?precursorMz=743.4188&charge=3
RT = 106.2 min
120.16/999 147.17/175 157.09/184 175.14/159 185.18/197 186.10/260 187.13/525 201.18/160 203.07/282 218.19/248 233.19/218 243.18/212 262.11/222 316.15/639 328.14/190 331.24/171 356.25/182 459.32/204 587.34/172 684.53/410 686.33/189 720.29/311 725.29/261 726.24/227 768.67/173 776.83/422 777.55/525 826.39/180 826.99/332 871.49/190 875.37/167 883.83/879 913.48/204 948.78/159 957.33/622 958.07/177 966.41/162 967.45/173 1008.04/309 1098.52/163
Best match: SDLFNVNAGIVK[Carbamidomethyl]NLVQQIAK [0.90]
Formula: C99H166N28O30 | Calculated monoisotopic mass: 2227.2325 Da | Error: +0.9 ppm | Share of listed intensity explained: 58% | Bond coverage: 15 of 19 | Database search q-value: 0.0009 | Residues the ladder does not order: S1-D2, G9-V11, N13-L14
Fragment ions: 120.16 -> immonium F, 147.17 -> y1, 175.14 -> a2, 201.18 -> y2-NH3, 203.07 -> b2, 218.19 -> y2, 316.15 -> b3, 331.24 -> y3, 459.32 -> y4, 587.34 -> y5, 684.53 -> y12^2+, 686.33 -> y6, 720.29 -> y13^2+, 776.83 -> y14^2+, 826.99 -> y15^2+, 883.83 -> y16^2+, 913.48 -> y8, 957.33 -> y17^2+, 1098.52 -> y9

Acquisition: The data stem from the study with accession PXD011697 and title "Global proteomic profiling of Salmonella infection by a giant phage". The sample under study is from Salmonella phage SPN3US. The sample: material: cells; medium: M9CA medium with glucose. Protease used: trypsin. The experiment used Orbitrap Fusion Lumos as its mass spectrometer. MS2 resolution: low (0.5 m/z tolerance).